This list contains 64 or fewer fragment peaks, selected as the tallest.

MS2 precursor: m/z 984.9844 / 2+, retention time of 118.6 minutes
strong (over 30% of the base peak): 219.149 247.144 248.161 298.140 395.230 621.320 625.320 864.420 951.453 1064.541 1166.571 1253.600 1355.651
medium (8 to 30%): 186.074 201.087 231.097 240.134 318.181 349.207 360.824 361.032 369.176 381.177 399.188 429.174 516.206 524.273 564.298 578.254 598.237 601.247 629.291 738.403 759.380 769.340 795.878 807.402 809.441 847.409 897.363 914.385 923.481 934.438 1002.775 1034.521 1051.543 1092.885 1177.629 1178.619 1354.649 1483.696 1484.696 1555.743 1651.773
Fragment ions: 248.161 y2; 395.230 y3; 524.273 y4; 625.320 y5; 738.403 y6; 809.441 y7; 923.481 y8; 1051.543 y9; 1166.571 y10; 1253.600 y11; 1354.649 y12; 1483.696 y13; 1651.773 y15; 247.144 b2; 318.181 b3; 1034.521 y9-NH3; 219.149 a2; 201.087 AE internal; 231.097 ET internal; 240.134 APA internal; 298.140 PAE internal; 369.176 APAE internal; 399.188 PAET internal; 429.174 DQNA internal; 601.247 PAETSD internal; 1355.651 y12 iso1; 1484.696 y13 iso1
Leading candidate: VFAPAETSDQNAITEFTK, probability 99%
PTMs: none | Formula: C87H133N21O31 | Calculated mass: 1967.9476 Da | Bond coverage: 14 of 17 | Order taken from the database: V1-F2, P4-A5, T17-K18

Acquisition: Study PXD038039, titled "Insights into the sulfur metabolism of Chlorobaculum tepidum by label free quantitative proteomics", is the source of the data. Taxonomy: Chlorobaculum tepidum TLS. Experimental condition: material: whole cell lysate; time: 40 hours post incubation. Digestion: trypsin. Fragmentation: HCD.